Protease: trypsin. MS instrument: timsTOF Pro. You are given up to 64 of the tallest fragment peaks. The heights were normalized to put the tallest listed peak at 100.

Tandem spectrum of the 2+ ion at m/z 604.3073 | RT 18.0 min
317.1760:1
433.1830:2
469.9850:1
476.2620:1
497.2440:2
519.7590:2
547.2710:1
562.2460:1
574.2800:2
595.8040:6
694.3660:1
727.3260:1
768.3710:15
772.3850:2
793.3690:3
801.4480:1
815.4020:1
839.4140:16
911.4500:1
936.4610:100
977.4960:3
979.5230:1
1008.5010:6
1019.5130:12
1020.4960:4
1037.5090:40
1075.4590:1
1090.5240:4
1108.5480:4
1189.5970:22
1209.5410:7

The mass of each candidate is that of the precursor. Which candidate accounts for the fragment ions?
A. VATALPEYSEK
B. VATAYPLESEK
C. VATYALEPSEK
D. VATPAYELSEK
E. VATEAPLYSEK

It is D, VATPAYELSEK.

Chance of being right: 0.99
Fragment matches:
- y8, 936.46
- y9, 1037.51
- y7, 839.41
- y6, 768.37
- y9-H2O, 1019.51
- parent-NH3(2+), 595.80
- y9-NH3, 1020.50
- y10-H2O, 1090.52
- y10, 1108.55
- internal PAYEL, 574.28
- y4, 476.26